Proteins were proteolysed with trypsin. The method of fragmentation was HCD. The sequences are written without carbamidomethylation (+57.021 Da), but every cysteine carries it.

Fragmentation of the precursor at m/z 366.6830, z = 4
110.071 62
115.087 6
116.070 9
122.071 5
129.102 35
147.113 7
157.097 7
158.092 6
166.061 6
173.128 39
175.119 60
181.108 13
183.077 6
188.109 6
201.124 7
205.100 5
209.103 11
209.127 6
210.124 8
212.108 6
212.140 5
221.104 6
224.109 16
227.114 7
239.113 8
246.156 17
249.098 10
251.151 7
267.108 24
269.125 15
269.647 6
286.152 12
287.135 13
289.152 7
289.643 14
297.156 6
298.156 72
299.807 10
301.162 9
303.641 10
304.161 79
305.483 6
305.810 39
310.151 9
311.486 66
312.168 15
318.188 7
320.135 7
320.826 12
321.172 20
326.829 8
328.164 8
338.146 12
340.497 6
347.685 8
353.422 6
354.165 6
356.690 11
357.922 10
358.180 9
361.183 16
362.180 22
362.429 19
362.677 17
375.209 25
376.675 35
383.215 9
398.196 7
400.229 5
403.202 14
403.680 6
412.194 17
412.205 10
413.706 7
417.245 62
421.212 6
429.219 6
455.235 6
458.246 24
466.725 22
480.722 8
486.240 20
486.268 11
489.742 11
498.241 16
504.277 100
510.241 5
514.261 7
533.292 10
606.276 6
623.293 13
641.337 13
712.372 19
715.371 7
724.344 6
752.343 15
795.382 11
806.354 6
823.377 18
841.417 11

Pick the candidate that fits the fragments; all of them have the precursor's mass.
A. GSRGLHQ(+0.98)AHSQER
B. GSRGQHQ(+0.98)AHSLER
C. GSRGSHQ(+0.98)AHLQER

Answer: B, GSRGQHQ(+0.98)AHSLER. Tally of matched b and y ions: 4 for A, 21 for B and 4 for C.

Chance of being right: 0.99
Assigned peaks: Imm-H 110.07, y1-NH3+ 158.09, int(SL-CO) 173.13, y1+ 175.12, int(AH-CO) 181.11, int(SL) 201.12, int(AH) 209.10, y3++ 209.13, int(HQ(+0.98)-CO) 239.11, int(HQ(+0.98)) 267.11, y2-H2O+ 286.15, y2-NH3+ 287.14, b3+ 301.16, b6-NH3++ 303.64, y2+ 304.16, y5-H2O++ 312.17, y5++ 321.17, y8+++ 326.83, int(HQ(+0.98)A) 338.15, y6-H2O++ 347.69, y6++ 356.69, b4+ 358.18, prec-H2O++++ 362.18, prec-NH3++++ 362.43, prec-NH3++++ 13C 362.68, b7++ 376.68, b8-NH3++ 403.68, b8++ 412.19, y7-H2O++ 412.21, y3+ 417.25, y7++ 421.21, int(SRGQ) 429.22, a5+ 458.25, b9++ 480.72, b5+ 486.24, y4-H2O+ 486.27, y8++ 489.74, y4+ 504.28, b6-NH3+ 606.28, y5+ 641.34, y6+ 712.37, a7+ 724.34, b7+ 752.34, a8+ 795.38, b8-NH3+ 806.35, b8+ 823.38, y7+ 841.42